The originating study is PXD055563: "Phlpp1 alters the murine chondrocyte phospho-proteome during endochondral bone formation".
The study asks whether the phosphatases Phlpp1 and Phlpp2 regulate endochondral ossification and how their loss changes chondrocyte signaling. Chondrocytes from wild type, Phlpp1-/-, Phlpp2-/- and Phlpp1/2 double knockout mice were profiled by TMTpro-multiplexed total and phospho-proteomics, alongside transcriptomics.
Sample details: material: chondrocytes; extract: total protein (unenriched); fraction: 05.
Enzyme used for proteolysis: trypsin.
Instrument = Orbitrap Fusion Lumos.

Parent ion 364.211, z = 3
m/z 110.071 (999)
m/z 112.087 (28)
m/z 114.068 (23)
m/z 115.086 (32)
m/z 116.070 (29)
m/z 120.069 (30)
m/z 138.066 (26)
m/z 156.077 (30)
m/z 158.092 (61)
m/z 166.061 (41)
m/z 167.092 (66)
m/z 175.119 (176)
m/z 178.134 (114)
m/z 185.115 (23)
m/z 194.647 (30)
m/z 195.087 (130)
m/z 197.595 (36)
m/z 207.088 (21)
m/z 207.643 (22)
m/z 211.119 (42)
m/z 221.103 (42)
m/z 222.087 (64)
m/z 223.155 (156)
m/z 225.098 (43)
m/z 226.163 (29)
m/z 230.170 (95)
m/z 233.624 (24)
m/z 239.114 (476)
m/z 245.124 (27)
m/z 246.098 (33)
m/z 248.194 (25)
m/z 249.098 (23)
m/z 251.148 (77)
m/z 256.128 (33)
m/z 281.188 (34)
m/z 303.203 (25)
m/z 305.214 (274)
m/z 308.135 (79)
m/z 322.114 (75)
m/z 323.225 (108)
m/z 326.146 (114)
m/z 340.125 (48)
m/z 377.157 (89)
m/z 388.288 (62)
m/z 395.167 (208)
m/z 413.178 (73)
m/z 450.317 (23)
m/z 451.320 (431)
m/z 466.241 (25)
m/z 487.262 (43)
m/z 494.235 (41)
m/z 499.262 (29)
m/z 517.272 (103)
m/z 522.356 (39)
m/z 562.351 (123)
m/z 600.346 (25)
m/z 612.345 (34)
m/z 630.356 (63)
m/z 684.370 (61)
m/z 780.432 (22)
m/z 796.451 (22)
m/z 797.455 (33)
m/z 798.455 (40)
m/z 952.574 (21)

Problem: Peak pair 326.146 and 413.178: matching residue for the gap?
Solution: Measured gap 87.032 versus residue mass 87.032: a match to serine (S).

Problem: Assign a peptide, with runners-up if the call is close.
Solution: THSSVQK[+304.2071]
Chance of being right: 90%
Alternative assignments: none

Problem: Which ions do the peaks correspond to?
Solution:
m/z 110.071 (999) [Imm-H]
m/z 112.087 (28) [n/a]
m/z 114.068 (23) [n/a]
m/z 115.086 (32) [n/a]
m/z 116.070 (29) [n/a]
m/z 120.069 (30) [n/a]
m/z 138.066 (26) [n/a]
m/z 156.077 (30) [n/a]
m/z 158.092 (61) [n/a]
m/z 166.061 (41) [n/a]
m/z 167.092 (66) [n/a]
m/z 175.119 (176) [n/a]
m/z 178.134 (114) [n/a]
m/z 185.115 (23) [n/a]
m/z 194.647 (30) [n/a]
m/z 195.087 (130) [n/a]
m/z 197.595 (36) [n/a]
m/z 207.088 (21) [internal HS-H2O]
m/z 207.643 (22) [n/a]
m/z 211.119 (42) [a2]
m/z 221.103 (42) [b2-H2O]
m/z 222.087 (64) [n/a]
m/z 223.155 (156) [n/a]
m/z 225.098 (43) [internal HS]
m/z 226.163 (29) [y1^2]
m/z 230.170 (95) [n/a]
m/z 233.624 (24) [n/a]
m/z 239.114 (476) [b2]
m/z 245.124 (27) [n/a]
m/z 246.098 (33) [n/a]
m/z 248.194 (25) [n/a]
m/z 249.098 (23) [n/a]
m/z 251.148 (77) [n/a]
m/z 256.128 (33) [n/a]
m/z 281.188 (34) [n/a]
m/z 303.203 (25) [n/a]
m/z 305.214 (274) [intact tag]
m/z 308.135 (79) [b3-H2O]
m/z 322.114 (75) [n/a]
m/z 323.225 (108) [n/a]
m/z 326.146 (114) [b3]
m/z 340.125 (48) [n/a]
m/z 377.157 (89) [n/a]
m/z 388.288 (62) [n/a]
m/z 395.167 (208) [b4-H2O]
m/z 413.178 (73) [b4]
m/z 450.317 (23) [n/a]
m/z 451.320 (431) [y1]
m/z 466.241 (25) [n/a]
m/z 487.262 (43) [n/a]
m/z 494.235 (41) [b5-H2O]
m/z 499.262 (29) [n/a]
m/z 517.272 (103) [n/a]
m/z 522.356 (39) [n/a]
m/z 562.351 (123) [y2-NH3]
m/z 600.346 (25) [n/a]
m/z 612.345 (34) [n/a]
m/z 630.356 (63) [n/a]
m/z 684.370 (61) [n/a]
m/z 780.432 (22) [n/a]
m/z 796.451 (22) [n/a]
m/z 797.455 (33) [n/a]
m/z 798.455 (40) [n/a]
m/z 952.574 (21) [n/a]

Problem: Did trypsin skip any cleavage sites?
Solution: Count: 0.

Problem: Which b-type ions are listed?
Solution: b2, b3 and b4.